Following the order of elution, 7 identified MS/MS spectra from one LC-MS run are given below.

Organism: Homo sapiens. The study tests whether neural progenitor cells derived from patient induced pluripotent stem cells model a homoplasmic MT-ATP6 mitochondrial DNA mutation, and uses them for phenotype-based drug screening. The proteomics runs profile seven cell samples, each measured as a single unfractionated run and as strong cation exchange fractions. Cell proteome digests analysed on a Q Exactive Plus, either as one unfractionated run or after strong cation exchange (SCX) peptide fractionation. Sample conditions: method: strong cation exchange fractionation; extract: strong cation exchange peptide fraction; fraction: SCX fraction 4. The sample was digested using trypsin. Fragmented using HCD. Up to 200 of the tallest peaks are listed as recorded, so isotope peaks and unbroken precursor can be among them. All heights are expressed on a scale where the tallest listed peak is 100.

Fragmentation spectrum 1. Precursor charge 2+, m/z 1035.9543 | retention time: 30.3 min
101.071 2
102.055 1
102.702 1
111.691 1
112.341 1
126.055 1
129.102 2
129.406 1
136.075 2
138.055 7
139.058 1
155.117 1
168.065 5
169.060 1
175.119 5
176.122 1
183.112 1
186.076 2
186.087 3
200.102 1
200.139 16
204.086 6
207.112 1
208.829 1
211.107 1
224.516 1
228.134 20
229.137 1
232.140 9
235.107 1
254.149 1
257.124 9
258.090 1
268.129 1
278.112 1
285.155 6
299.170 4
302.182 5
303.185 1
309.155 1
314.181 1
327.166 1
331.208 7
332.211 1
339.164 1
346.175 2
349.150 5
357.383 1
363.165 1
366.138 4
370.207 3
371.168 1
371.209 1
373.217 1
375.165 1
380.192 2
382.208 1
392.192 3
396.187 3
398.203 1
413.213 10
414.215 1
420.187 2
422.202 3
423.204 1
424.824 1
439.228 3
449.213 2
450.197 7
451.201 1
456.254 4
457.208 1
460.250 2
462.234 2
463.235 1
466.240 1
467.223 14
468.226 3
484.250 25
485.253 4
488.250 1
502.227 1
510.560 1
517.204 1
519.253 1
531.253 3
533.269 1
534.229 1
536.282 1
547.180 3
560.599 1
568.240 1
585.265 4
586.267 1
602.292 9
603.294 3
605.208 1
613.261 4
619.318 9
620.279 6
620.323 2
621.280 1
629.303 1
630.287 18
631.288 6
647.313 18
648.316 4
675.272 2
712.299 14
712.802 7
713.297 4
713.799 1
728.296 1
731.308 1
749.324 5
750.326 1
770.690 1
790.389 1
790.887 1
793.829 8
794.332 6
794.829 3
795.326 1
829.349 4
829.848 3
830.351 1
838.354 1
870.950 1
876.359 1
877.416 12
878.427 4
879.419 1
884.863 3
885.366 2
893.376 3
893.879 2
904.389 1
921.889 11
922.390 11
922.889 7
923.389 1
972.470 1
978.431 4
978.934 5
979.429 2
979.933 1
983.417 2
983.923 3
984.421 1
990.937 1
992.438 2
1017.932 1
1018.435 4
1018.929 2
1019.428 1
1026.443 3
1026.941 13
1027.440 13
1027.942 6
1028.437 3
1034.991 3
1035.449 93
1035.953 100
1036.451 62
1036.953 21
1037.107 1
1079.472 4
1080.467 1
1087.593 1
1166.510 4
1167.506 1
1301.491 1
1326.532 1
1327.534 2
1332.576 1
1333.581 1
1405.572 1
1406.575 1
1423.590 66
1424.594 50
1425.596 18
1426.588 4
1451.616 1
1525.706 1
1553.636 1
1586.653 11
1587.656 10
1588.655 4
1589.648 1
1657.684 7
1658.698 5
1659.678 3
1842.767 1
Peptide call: NLGQAYPC[+57.0215]SSDKEC[+57.0215]EVGR at M+1 (confidence 90%)
Explained intensity: 86%
Protein's organism: Homo sapiens
Neutral mass: 2069.894 Da (M+1 peak)
Fragment annotation:
immonium Q	101.07
immonium E	102.06
immonium Y	136.08
y1+	175.12
y1+ isotope	176.12
int. GQ	186.09
int. QA	200.10
a2+	200.14
int. AY-CO	207.11
b2-NH3+	211.11
b2+	228.13
b2+ isotope	229.14
y2+	232.14
int. AY	235.11
int. GQA	257.12
int. PC[+57.0215]	258.09
b3-NH3+	268.13
b3+	285.16
int. LGQ	299.17
y3-NH3+	314.18
y3+	331.21
y3+ isotope	332.21
int. QAY	363.17
int. LGQA	370.21
int. LGQA isotope	371.21
b4-NH3+	396.19
b4+	413.21
b4+ isotope	414.22
int. GQAY	420.19
a5+	456.25
y4+	460.25
b5-H2O+	466.24
b5-NH3+	467.22
b5-NH3+ isotope	468.23
b5+	484.25
b5+ isotope	485.25
int. PC[+57.0215]SSD	547.18
a6+	619.32
y5+	620.28
a6+ isotope	620.32
y5+ isotope	621.28
b6-H2O+	629.30
b6-NH3+	630.29
b6-NH3+ isotope	631.29
b6+	647.31
b6+ isotope	648.32
int. PC[+57.0215]SSDK	675.27
y12++	712.30
y12++ isotope	712.80
y12++ 2nd isotope	713.30
y12++ 3rd isotope	713.80
y6-H2O+	731.31
y6+	749.32
y6+ isotope	750.33
y13++	793.83
y13++ isotope	794.33
y13++ 2nd isotope	794.83
y13++ 3rd isotope	795.33
y14++	829.35
y14++ isotope	829.85
y14++ 2nd isotope	830.35
y7+	877.42
y7+ isotope	878.43
y15-NH3++	884.86
y15-NH3++ isotope	885.37
y15++	893.38
y15++ isotope	893.88
b8+	904.39
y16++	921.89
y16++ isotope	922.39
y16++ 2nd isotope	922.89
y16++ 3rd isotope	923.39
y17++	978.43
y17++ isotope	978.93
y17++ 2nd isotope	979.43
y17++ 3rd isotope	979.93
y8+	992.44
prec-H2O++	1026.44
prec-NH3++	1026.94
prec-NH3++ isotope	1027.44
prec-NH3++ 2nd isotope	1027.94
prec-NH3++ 3rd isotope	1028.44
prec++	1035.45
prec++ isotope	1035.95
prec++ 2nd isotope	1036.45
prec++ 3rd isotope	1036.95
y9+	1079.47
y9+ isotope	1080.47
y10+	1166.51
y10+ isotope	1167.51
y11+	1326.53
y11+ isotope	1327.53
y12-H2O+	1405.57
y12-H2O+ isotope	1406.58
y12+	1423.59
y12+ isotope	1424.59
y12+ 2nd isotope	1425.60
y12+ 3rd isotope	1426.59
y13+	1586.65
y13+ isotope	1587.66
y13+ 2nd isotope	1588.66
y13+ 3rd isotope	1589.65
y14+	1657.68
y14+ isotope	1658.70
y16+	1842.77

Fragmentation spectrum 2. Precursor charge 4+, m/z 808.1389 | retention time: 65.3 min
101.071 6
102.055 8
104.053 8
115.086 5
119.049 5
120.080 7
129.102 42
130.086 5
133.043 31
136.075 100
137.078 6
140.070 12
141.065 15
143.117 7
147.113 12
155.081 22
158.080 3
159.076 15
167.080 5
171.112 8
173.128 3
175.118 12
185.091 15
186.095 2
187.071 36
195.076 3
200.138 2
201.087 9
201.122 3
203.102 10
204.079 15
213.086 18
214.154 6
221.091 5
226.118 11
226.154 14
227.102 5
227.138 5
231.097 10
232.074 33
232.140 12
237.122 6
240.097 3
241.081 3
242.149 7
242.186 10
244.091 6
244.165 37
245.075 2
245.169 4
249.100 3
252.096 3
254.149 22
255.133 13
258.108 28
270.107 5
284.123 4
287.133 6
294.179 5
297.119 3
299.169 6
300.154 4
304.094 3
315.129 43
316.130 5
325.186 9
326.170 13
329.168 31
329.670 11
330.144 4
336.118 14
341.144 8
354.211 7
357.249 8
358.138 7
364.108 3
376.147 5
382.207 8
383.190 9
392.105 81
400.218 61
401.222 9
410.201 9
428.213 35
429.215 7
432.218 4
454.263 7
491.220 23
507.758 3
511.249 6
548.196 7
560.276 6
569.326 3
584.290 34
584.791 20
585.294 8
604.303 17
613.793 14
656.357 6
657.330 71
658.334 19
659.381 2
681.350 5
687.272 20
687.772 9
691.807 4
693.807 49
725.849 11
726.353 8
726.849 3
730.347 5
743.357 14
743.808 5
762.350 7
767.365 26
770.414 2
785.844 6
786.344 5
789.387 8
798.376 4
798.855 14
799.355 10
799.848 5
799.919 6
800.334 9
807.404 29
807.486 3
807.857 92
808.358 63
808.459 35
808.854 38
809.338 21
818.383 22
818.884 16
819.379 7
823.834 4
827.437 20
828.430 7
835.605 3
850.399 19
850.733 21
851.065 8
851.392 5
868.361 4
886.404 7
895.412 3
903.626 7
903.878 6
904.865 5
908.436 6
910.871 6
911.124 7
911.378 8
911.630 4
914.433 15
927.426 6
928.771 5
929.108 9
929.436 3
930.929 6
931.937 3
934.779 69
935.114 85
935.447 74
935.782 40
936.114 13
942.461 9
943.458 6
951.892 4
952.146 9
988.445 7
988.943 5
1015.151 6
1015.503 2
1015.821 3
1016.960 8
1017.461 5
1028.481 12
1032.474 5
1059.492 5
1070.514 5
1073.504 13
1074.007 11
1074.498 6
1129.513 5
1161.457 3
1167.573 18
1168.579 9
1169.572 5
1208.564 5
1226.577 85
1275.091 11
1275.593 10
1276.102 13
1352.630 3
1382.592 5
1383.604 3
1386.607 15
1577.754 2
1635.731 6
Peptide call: GEAGIPGVPGAKGEDGKDGSPGEPGAN[+0.9840]GLPGAAGER (confidence 90%)
Explained intensity: 41%
Protein's organism: Homo sapiens
Neutral mass: 3228.526 Da
Fragment annotation:
immonium E	102.06
a2+	159.08
y1+	175.12
b2+	187.07
int. PGA	226.12
b3-H2O+	240.10
int. AGI	242.15
int. GAN[+0.9840]	244.09
int. PGV	254.15
b3+	258.11
int. PGE	284.12
y2-NH3+	287.13
b4-H2O+	297.12
b4+	315.13
b4+ isotope	316.13
int. GIPG	325.19
y7++	329.17
y7++ isotope	329.67
int. GEPG	341.14
int. PGAK	354.21
int. N[+0.9840]GLP	383.19
a5+	400.22
a5+ isotope	401.22
b5-H2O+	410.20
b5+	428.21
b5+ isotope	429.22
y4+	432.22
int. PGAN[+0.9840]GL	511.25
y6+	560.28
y13++	584.29
y13++ isotope	584.79
y13++ 2nd isotope	585.29
y7+	657.33
y7+ isotope	658.33
b8+	681.35
y16++	725.85
y16++ isotope	726.35
y16++ 2nd isotope	726.85
y8+	770.41
y9+	827.44
y28+++	850.40
y28+++ isotope	850.73
y28+++ 2nd isotope	851.07
y28+++ 3rd isotope	851.39
y31+++	934.78
y31+++ isotope	935.11
y31+++ 2nd isotope	935.45
y31+++ 3rd isotope	935.78
y10+	942.46
y10+ isotope	943.46
y34+++	1015.15
y12+	1070.51
y13+	1167.57
y13+ isotope	1168.58
y13+ 2nd isotope	1169.57
y27++	1226.58
y28++	1275.09
y28++ isotope	1275.59
y28++ 2nd isotope	1276.10
y35-H2O++	1577.75

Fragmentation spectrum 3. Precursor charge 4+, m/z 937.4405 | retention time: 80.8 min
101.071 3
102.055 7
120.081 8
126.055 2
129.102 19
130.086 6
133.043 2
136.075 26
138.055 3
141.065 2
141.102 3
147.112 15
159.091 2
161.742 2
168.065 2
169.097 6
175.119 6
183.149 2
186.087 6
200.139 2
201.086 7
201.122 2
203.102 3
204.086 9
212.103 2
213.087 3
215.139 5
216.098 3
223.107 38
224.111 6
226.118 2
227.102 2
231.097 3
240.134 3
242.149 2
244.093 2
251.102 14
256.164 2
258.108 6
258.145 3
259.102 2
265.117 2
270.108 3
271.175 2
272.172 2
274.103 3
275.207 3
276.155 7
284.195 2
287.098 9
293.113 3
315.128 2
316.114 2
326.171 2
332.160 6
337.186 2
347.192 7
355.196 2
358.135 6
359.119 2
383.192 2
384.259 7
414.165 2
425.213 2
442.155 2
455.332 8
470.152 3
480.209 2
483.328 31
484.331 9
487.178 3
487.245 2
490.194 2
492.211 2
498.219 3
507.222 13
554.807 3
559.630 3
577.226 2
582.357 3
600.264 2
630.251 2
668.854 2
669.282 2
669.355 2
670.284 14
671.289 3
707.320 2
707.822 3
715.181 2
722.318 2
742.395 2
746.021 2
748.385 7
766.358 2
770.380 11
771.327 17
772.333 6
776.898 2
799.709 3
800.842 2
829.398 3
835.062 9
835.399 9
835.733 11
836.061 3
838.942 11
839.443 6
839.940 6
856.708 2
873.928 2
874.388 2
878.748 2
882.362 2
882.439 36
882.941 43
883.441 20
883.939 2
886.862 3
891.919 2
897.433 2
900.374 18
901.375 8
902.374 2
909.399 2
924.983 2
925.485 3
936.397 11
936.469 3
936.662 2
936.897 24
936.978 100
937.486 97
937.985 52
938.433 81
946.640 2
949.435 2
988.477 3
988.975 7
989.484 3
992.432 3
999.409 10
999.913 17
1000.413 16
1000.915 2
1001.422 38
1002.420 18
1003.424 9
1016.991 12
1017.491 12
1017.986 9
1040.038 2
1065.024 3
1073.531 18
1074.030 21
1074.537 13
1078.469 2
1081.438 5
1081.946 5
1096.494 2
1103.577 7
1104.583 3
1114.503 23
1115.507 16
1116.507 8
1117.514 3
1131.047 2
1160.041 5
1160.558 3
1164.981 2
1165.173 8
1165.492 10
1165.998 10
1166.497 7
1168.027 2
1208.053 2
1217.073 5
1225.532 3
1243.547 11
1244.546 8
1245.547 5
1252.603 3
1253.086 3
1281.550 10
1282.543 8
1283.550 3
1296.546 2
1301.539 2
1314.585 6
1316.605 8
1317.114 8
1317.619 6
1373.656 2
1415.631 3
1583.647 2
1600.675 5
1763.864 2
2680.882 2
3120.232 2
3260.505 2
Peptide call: KAALVPNEERPMGTGPDPDGLDGNAELTETYC[+57.0215]AEK at M+1 (confidence 90%)
Explained intensity: 47%
Protein's organism: Homo sapiens
Neutral mass: 3745.733 Da (M+1 peak)
Fragment annotation:
immonium E	102.06
y1-H2O+	129.10
y1-NH3+	130.09
immonium C(cam)	133.04
immonium Y	136.08
y1+	147.11
int. NA	186.09
b2+	200.14
int. AE	201.09
int. TE-CO	203.10
int. PN	212.10
int. PD	213.09
int. LT	215.14
int. GTG	216.10
int. TE	231.10
int. NE	244.09
int. AAL	256.16
y2-H2O+	258.15
int. TY	265.12
int. GPD	270.11
b3+	271.18
y2+	276.16
int. ALV	284.20
int. DGN	287.10
int. NAE	315.13
y3+	347.19
int. DGNA	358.14
int. PDGL	383.19
b4+	384.26
a5+	455.33
b5+	483.33
b5+ isotope	484.33
y4-NH3+	490.19
y8-H2O++	492.21
int. PDGLD	498.22
y4+	507.22
b10++	554.81
b12++	668.85
b12++ isotope	669.36
y5+	670.28
y5+ isotope	671.29
y6+	771.33
y6+ isotope	772.33
y14++	800.84
b25+++	835.06
b25+++ isotope	835.40
b25+++ 2nd isotope	835.73
b25+++ 3rd isotope	836.06
b17-NH3++	873.93
y7-H2O+	882.36
b17++	882.44
b17++ isotope	882.94
b17++ 2nd isotope	883.44
b17++ 3rd isotope	883.94
y7+	900.37
y7+ isotope	901.38
y7+ 2nd isotope	902.37
b19++	988.48
b19++ isotope	988.98
b19++ 2nd isotope	989.48
y8+	1001.42
y8+ isotope	1002.42
y8+ 2nd isotope	1003.42
b20++	1016.99
b20++ isotope	1017.49
b20++ 2nd isotope	1017.99
b21-NH3++	1065.02
b21++	1073.53
b21++ isotope	1074.03
b21++ 2nd isotope	1074.54
y9-H2O+	1096.49
y9+	1114.50
y9+ isotope	1115.51
y9+ 2nd isotope	1116.51
y9+ 3rd isotope	1117.51
b22++	1131.05
b24-NH3++	1208.05
y10-H2O+	1225.53
y10+	1243.55
y10+ isotope	1244.55
y10+ 2nd isotope	1245.55
y11+	1314.59
b26++	1316.61
b26++ isotope	1317.11
b26++ 2nd isotope	1317.62
y14+	1600.68
b17+	1763.86

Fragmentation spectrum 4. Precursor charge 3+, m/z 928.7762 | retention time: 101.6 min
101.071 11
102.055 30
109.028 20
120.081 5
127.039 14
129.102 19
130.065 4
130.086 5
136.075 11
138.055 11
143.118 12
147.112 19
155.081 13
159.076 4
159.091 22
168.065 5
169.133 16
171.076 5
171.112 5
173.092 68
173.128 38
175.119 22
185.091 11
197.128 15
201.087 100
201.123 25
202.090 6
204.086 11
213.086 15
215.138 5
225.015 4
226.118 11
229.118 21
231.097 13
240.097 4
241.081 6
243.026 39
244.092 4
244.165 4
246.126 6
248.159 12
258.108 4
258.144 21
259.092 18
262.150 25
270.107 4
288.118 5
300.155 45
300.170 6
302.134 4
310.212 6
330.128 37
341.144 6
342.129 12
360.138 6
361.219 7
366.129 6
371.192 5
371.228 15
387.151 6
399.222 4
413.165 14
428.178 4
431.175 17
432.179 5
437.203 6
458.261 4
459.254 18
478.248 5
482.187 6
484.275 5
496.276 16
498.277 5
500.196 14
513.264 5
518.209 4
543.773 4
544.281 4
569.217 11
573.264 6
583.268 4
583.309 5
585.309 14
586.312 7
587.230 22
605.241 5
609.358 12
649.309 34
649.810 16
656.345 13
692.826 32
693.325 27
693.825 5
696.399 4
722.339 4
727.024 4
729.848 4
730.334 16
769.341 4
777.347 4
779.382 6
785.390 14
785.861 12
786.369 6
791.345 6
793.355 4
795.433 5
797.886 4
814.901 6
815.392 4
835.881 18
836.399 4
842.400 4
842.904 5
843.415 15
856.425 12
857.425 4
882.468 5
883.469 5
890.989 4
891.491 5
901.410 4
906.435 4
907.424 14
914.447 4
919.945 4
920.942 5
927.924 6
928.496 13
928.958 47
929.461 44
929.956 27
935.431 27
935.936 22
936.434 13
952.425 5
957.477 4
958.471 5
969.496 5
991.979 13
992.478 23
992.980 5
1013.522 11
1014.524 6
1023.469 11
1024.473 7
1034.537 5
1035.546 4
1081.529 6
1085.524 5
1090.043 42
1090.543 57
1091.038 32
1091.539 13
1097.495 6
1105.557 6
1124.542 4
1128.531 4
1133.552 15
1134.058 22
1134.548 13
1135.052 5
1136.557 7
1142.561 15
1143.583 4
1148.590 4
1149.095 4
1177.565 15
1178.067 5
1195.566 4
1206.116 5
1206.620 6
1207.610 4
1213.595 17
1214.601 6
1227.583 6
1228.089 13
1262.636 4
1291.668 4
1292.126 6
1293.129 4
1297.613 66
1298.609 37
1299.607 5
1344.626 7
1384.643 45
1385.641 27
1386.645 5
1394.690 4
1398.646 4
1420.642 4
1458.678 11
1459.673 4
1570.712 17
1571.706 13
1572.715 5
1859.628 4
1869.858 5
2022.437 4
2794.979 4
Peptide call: AEETSSPVIGELWSPDQTAEASHVSR at M+1 (confidence 90%)
Explained intensity: 61%
Protein's organism: Homo sapiens
Neutral mass: 2783.307 Da (M+1 peak)
Fragment annotation:
immonium Q	101.07
immonium E	102.06
int. IG-CO	143.12
int. AS	159.08
immonium W	159.09
int. PV-CO	169.13
int. IG	171.11
a2+	173.09
y1+	175.12
int. SP	185.09
int. PV	197.13
b2+	201.09
b2+ isotope	202.09
int. PD	213.09
int. ET	231.10
int. EE-H2O	241.08
int. DQ	244.09
int. EE	259.09
y2+	262.15
int. EAS-H2O	270.11
int. EAS	288.12
int. IGE	300.16
int. LW	300.17
a3+	302.13
int. PVI	310.21
b3+	330.13
int. PDQ	341.14
int. EET-H2O	342.13
int. EET	360.14
y3+	361.22
int. SSPV	371.19
int. VIGE	399.22
b4-H2O+	413.17
int. SPDQ	428.18
b4+	431.18
b4+ isotope	432.18
int. PVIGE	496.28
y4+	498.28
b5-H2O+	500.20
b5+	518.21
y5+	585.31
y5+ isotope	586.31
b6-H2O+	587.23
b6+	605.24
int. PVIGEL	609.36
y12++	649.31
y12++ isotope	649.81
y6+	656.35
y13++	692.83
y13++ isotope	693.33
y13++ 2nd isotope	693.83
y14-NH3++	777.35
y7+	785.39
y14++	785.86
y14++ isotope	786.37
y15++	842.40
y15++ isotope	842.90
y8+	856.43
y8+ isotope	857.43
b9+	914.45
y17++	935.43
y17++ isotope	935.94
y17++ 2nd isotope	936.43
y9+	957.48
y9+ isotope	958.47
y18++	991.98
y18++ isotope	992.48
y18++ 2nd isotope	992.98
y20-NH3++	1081.53
y10+	1085.52
y20++	1090.04
y20++ isotope	1090.54
y20++ 2nd isotope	1091.04
y20++ 3rd isotope	1091.54
y21-H2O++	1124.54
y21++	1133.55
y21++ isotope	1134.06
b12-H2O+	1195.57
b12+	1213.60
b12+ isotope	1214.60
y23++	1227.58
y23++ isotope	1228.09
y24++	1292.13
y12+	1297.61
y12+ isotope	1298.61
y12+ 2nd isotope	1299.61
y13+	1384.64
y13+ isotope	1385.64
y13+ 2nd isotope	1386.65
y14+	1570.71
y14+ isotope	1571.71
y14+ 2nd isotope	1572.72
y17+	1869.86

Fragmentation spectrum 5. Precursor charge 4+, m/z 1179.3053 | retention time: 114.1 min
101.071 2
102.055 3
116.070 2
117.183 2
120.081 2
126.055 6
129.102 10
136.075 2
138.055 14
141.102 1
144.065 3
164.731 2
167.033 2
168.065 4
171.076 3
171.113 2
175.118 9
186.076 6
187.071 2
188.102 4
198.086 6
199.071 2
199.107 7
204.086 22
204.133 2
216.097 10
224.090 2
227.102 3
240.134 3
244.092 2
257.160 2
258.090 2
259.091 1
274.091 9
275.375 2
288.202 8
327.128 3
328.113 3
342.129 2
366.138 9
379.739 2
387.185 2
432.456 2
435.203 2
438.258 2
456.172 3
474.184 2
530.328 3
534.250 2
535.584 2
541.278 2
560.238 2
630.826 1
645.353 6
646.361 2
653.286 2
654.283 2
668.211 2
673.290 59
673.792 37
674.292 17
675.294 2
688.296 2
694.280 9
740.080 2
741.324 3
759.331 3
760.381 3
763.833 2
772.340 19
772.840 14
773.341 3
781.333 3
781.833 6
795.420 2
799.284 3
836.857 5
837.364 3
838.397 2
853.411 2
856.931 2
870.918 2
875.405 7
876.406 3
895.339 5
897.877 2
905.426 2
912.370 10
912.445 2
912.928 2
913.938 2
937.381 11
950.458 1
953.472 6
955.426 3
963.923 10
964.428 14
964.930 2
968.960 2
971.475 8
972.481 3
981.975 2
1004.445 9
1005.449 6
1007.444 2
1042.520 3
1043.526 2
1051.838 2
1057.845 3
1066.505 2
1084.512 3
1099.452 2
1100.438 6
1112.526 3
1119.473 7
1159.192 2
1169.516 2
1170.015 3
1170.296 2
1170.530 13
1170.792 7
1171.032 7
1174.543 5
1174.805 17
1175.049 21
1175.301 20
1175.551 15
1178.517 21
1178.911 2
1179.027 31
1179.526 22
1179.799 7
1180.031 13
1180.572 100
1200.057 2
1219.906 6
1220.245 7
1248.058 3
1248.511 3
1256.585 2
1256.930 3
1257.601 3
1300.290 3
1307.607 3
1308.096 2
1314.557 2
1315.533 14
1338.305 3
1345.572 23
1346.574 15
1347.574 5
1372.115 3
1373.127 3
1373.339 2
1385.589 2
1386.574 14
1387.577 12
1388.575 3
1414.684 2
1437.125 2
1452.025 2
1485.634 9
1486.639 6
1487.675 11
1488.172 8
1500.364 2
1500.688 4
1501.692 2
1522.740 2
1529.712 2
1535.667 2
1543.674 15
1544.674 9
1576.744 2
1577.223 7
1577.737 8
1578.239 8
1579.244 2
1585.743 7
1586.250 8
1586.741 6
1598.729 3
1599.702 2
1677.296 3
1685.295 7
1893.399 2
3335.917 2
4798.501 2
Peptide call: QSEENNNLQSQVQKLTEENTTLREQVEPTPEDEDDDIELR at M+1 (confidence 85%)
Explained intensity: 41%
Protein's organism: Homo sapiens
Neutral mass: 4713.192 Da (M+1 peak)
Fragment annotation:
a1+	101.07
immonium E	102.06
int. PT-CO	171.11
y1+	175.12
a2+	188.10
b2-H2O+	198.09
b2-NH3+	199.07
int. PT	199.11
b2+	216.10
int. EP	227.10
int. EN	244.09
int. QK	257.16
int. EE	259.09
y2+	288.20
b3-H2O+	327.13
b3-NH3+	328.11
int. PED	342.13
b4-H2O+	456.17
b4+	474.18
y4+	530.33
y9++	560.24
y5+	645.35
y5+ isotope	646.36
y11++	673.29
y11++ isotope	673.79
y11++ 2nd isotope	674.29
y6+	760.38
y13-NH3++	763.83
y13++	772.34
y13++ isotope	772.84
y13++ 2nd isotope	773.34
b7-NH3+	799.28
y14++	836.86
y14++ isotope	837.36
b15++	870.92
y7+	875.41
y7+ isotope	876.41
b8-NH3+	912.37
b16-H2O++	912.45
b16-NH3++	912.93
y8+	1004.45
y8+ isotope	1005.45
y9+	1119.47
prec-H2O++++	1174.54
prec-NH3++++	1174.81
prec-NH3++++ isotope	1175.05
prec-NH3++++ 2nd isotope	1175.30
prec-NH3++++ 3rd isotope	1175.55
y20++	1200.06
y10+	1248.51
b22-NH3++	1256.59
y22++	1307.61
y11+	1345.57
y11+ isotope	1346.57
y11+ 2nd isotope	1347.57
y23++	1372.12
y13+	1543.67
y13+ isotope	1544.67
b27-H2O++	1576.74
b27++	1585.74
b27++ isotope	1586.25
b27++ 2nd isotope	1586.74

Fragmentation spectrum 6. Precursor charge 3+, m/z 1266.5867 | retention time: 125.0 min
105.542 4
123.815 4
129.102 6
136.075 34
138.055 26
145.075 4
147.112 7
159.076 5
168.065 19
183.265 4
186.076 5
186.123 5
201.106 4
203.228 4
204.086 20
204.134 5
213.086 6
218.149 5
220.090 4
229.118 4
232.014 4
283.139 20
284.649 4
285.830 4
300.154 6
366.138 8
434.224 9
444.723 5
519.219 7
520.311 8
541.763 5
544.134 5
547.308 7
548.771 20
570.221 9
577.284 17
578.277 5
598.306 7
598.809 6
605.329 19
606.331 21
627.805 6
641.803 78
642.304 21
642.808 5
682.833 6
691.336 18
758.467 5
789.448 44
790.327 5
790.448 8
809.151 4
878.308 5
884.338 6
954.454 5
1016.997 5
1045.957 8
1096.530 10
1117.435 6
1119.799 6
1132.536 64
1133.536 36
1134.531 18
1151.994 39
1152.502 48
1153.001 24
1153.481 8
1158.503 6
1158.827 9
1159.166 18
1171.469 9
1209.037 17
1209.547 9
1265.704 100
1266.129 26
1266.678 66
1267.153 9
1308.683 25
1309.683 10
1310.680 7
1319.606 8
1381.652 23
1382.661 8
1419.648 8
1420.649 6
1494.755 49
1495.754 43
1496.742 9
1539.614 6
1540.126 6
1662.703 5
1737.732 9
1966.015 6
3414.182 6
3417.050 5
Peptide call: ADPGRQESLQAEVIPDPMEGEQTWPTEEELSEAK at M+1 (confidence 90%)
Explained intensity: 43%
Protein's organism: Homo sapiens
Neutral mass: 3796.738 Da (M+1 peak)
Fragment annotation:
y1-H2O+	129.10
y1+	147.11
a2+	159.08
int. DP	213.09
y2+	218.15
int. EV	229.12
int. AEV	300.15
y4+	434.22
b10++	541.76
y5+	547.31
int. PDPME	570.22
b11++	577.28
b12++	641.80
b12++ isotope	642.30
b12++ 2nd isotope	642.81
b13-NH3++	682.83
b13++	691.34
b9+	954.45
y18++	1045.96
y10+	1132.54
y10+ isotope	1133.54
y10+ 2nd isotope	1134.53
y20++	1151.99
y20++ isotope	1152.50
y20++ 2nd isotope	1153.00
b13+	1381.65
b13+ isotope	1382.66
y12+	1419.65
y12+ isotope	1420.65
b14+	1494.76
b14+ isotope	1495.75

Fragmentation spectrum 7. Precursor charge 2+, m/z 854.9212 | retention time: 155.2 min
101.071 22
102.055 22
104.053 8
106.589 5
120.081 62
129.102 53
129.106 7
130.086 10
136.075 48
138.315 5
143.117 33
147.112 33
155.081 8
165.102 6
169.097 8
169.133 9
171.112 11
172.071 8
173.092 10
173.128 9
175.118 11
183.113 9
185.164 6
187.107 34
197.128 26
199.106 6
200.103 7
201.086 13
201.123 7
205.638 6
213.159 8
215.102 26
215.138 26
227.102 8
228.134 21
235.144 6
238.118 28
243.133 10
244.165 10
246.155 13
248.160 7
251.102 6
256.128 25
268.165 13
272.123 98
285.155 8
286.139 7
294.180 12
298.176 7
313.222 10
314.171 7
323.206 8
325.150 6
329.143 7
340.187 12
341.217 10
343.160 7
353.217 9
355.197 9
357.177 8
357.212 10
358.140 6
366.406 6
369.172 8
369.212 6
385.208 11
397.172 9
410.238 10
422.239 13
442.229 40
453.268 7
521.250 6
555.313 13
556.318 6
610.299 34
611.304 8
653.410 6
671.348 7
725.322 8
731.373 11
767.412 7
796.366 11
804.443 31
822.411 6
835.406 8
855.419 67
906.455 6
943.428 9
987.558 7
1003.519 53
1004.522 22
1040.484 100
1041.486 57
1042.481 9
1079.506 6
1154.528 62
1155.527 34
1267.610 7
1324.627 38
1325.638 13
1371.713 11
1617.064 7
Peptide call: DVGLGINPFADGMGAFK (confidence 99%)
Explained intensity: 52%
Protein's organism: Homo sapiens
Neutral mass: 1707.828 Da
Fragment annotation:
immonium M	104.05
immonium F	120.08
y1-H2O+	129.10
y1-NH3+	130.09
int. GL-CO	143.12
y1+	147.11
int. GL	171.11
a2+	187.11
b2+	215.10
int. IN	228.13
b3+	272.12
int. GIN	285.16
y2+	294.18
int. GLGI	341.22
a4+	357.21
b4+	385.21
y4+	422.24
b5+	442.23
b6+	555.31
b6+ isotope	556.32
y6+	610.30
y6+ isotope	611.30
y7+	725.32
y8+	796.37
y9+	943.43
y10+	1040.48
y10+ isotope	1041.49
y10+ 2nd isotope	1042.48
y11+	1154.53
y11+ isotope	1155.53
y12+	1267.61
y13+	1324.63
y13+ isotope	1325.64